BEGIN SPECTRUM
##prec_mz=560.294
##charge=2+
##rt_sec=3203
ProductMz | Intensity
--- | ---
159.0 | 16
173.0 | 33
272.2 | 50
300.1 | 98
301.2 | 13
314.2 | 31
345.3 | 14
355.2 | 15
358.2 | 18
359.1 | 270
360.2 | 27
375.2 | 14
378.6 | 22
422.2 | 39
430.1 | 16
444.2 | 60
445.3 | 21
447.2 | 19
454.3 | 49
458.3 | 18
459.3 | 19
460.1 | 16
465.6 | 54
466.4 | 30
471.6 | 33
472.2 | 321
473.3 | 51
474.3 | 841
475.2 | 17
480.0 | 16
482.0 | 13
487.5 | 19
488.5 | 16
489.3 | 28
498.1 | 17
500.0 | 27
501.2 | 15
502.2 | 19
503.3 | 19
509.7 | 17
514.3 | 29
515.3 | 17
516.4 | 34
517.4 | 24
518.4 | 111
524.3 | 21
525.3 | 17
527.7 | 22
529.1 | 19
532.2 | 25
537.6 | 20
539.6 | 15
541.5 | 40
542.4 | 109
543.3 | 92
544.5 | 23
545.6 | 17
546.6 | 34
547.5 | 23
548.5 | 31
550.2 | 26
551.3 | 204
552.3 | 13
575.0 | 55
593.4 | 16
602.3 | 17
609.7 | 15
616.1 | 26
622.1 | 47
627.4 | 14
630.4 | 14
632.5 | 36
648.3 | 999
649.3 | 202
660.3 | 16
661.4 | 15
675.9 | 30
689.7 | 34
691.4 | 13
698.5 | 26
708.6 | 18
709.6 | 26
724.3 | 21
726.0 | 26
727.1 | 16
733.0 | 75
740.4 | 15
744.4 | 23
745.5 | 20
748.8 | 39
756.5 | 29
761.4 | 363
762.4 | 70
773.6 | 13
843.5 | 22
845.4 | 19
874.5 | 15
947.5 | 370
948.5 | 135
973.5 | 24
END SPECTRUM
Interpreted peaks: 422.2 y3 +FQK; 648.3 y5 +PE; 761.4 y6 +L; 947.5 y7 +W; 474.3 y7++; 173.0 b2 +TA; 359.1 b3 +W; 472.2 b4 +L; 698.5 b6 +PE; 973.5 b8 +FQ; 744.4 y6-NH3; 454.3 b4-H2O; 444.2 a4; 360.2 b3 isotope; 473.3 b4 isotope; 649.3 y5 isotope; 762.4 y6 isotope; 948.5 y7 isotope
Proposed sequence: TAWLPEFQK
Conf.: firm
Not ruled out: -
PTMs: none
Theoretical neutral mass: 1118.5760 Da
Neutral mass: 1118.573 Da
Order not shown by the fragments: T1-A2, P5-E6, F7-Q8

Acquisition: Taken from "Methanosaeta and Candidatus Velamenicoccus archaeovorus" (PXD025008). Sample details: run type: fraction series; organism: Methanosaeta and Candidatus Velamenicoccus archaeovorus (enrichment culture); material: cells; medium: methanogenic medium with limonene as carbon source; extract: 10 000 S pellet (10kS cells); fraction: gel slice 01. For digestion, trypsin was used. The instrument was LTQ Orbitrap Velos, and the fragmentation method was CID. Fragment m/z values are accurate only to about 0.5.